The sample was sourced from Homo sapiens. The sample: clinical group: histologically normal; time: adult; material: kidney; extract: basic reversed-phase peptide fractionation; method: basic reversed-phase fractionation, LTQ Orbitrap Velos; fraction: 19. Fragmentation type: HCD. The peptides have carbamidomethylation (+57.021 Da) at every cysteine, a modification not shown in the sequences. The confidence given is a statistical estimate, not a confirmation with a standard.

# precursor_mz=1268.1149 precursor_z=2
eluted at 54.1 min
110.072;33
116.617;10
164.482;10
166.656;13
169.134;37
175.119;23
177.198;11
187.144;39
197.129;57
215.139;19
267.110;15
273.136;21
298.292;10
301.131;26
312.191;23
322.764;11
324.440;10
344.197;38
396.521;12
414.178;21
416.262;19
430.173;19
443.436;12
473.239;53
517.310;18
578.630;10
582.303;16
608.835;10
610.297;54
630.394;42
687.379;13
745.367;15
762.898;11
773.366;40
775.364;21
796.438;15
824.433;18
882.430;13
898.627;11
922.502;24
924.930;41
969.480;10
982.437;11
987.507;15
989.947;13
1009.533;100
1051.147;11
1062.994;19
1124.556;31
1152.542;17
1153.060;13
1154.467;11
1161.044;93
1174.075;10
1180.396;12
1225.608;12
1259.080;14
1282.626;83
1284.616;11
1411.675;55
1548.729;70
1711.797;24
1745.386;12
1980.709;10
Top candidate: TLPVFEHYHEGTDSYELTGLAR (prob. 0.99)
Molecular formula: C114H167N29O37; Calculated monoisotopic mass: 2534.2078 Da; Explained intensity: 75%; Bonds covered: 16 of 21; Taxon: Homo sapiens; Measured neutral mass: 2534.215 Da; Residues the ladder does not order: T1-L2, F5-E6, Y15-E16, G19-A21
Peak annotations: 110.072 is H immonium | 175.119 is y1 | 187.144 is a2 | 197.129 is b2-H2O | 215.139 is b2 | 267.110 is internal EH | 273.136 is internal HY-CO | 301.131 is internal HY | 312.191 is b3 | 344.197 is internal PVF | 414.178 is internal FEH | 416.262 is y4 | 430.173 is internal EHY | 473.239 is internal PVFE | 517.310 is y5 | 610.297 is internal PVFEH | 630.394 is y6 | 687.379 is b6 | 773.366 is internal PVFEHY | 796.438 is a7 | 824.433 is b7 | 922.502 is y8 | 924.930 is y16^2+ | 969.480 is b8-H2O | 1009.533 is y9 | 1062.994 is y18^2+ | 1124.556 is b9 | 1152.542 is y20-NH3^2+ | 1161.044 is y20^2+ | 1225.608 is y11 | 1282.626 is y12 | 1411.675 is b12 | 1548.729 is y14 | 1711.797 is y15